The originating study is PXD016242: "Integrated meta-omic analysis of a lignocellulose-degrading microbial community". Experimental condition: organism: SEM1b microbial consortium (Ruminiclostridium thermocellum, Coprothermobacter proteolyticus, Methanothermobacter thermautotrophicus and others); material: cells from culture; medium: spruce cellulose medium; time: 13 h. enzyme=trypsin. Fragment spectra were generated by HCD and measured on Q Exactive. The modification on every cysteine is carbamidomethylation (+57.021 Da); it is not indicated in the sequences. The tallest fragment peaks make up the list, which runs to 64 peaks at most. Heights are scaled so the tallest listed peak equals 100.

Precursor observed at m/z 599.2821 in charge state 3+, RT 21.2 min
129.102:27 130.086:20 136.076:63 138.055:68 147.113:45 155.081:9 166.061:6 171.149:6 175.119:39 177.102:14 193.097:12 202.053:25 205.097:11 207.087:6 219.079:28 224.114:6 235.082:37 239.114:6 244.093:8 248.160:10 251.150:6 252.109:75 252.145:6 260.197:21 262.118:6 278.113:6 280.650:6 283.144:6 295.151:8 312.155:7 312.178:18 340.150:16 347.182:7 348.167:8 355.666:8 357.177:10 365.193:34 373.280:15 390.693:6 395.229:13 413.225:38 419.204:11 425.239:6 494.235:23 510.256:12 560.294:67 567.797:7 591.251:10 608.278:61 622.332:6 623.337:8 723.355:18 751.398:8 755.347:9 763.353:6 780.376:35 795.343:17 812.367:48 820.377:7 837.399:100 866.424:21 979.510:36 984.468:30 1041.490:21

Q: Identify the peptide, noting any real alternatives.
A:
  NHIENFGFGGYFTHR (almost certain)

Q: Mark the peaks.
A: 175.119 (y1), 312.178 (y2), 413.225 (y3), 560.294 (y4), 280.650 (y4(2+)), 723.355 (y5), 780.376 (y6), 390.693 (y6(2+)), 837.399 (y7), 419.204 (y7(2+)), 984.468 (y8), 1041.490 (y9), 252.109 (b2), 365.193 (b3), 494.235 (b4), 608.278 (b5), 755.347 (b6), 812.367 (b7), 295.151 (y2-17), 763.353 (y6-17), 820.377 (y7-17), 235.082 (b2-17), 347.182 (b3-18), 348.167 (b3-17), 591.251 (b5-17), 795.343 (b7-17), 224.114 (a2), 177.102 (internal FG-28), 205.097 (internal FG), 239.114 (internal TH), 244.093 (internal EN), 251.150 (internal HI), 262.118 (internal NF), 278.113 (internal GGY), 357.177 (internal IEN), 136.076 (imm(Y))

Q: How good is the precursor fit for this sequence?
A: The theoretical m/z is 599.2815, which gives an error of +1.0 ppm.

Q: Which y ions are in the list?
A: y1, y2, y3, y4, y5, y6, y7, y8 and y9.